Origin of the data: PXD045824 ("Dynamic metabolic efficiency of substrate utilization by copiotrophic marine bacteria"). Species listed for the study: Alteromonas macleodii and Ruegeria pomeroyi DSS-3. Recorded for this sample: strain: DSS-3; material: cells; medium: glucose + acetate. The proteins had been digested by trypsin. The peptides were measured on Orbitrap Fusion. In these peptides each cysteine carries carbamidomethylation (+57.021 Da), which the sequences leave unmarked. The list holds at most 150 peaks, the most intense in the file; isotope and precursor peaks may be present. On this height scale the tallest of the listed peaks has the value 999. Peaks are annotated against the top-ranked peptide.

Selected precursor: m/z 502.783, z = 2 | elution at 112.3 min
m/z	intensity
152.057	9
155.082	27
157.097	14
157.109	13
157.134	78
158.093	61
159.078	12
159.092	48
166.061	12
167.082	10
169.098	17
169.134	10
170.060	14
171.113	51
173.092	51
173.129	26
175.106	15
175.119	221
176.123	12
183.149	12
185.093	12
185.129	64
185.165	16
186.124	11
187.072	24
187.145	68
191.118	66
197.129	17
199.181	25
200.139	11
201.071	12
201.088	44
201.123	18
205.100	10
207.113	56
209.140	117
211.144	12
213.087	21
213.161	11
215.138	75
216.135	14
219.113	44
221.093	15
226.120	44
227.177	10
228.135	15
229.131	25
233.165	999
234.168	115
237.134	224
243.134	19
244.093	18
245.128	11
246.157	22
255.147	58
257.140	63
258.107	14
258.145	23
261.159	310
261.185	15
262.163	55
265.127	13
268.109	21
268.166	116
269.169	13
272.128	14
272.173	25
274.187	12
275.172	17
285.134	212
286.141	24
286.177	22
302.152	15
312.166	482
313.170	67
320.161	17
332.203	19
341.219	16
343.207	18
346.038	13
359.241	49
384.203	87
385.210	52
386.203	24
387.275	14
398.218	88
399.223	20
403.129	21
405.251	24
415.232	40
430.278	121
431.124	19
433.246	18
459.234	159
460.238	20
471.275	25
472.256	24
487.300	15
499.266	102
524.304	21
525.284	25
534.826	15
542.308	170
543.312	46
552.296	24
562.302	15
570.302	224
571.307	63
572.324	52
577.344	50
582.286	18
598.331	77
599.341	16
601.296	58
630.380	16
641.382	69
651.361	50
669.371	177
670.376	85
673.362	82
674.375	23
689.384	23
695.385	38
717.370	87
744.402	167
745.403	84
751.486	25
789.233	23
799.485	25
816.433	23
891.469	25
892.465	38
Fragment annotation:
157.097,y2-H2O
175.106,y2
233.165,a2
234.168,a2 iso1
261.159,b2
262.163,b2 iso1
268.166,internal-ATL-H2O
269.169,internal-ATL-H2O iso1
286.177,internal-ATL
312.166,y3
313.170,y3 iso1
320.161,internal-FAT
332.203,b3
384.203,internal-FHV
398.218,internal-LFH
399.223,internal-LFH iso1
405.251,a4
415.232,b4-H2O
433.246,b4
459.234,y4
460.238,y4 iso1
499.266,internal-TLFH
572.324,y5
673.362,y6
744.402,y7
745.403,y7 iso1
891.469,y8
First choice: LFATLFHVG
Confidence: almost certain, 99%
Elemental formula: C50H73N11O11 | Monoisotopic mass: 1003.5491 Da | Share of listed intensity explained: 43% | Bonds covered: 7 of 8 | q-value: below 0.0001 | Organism: Ruegeria pomeroyi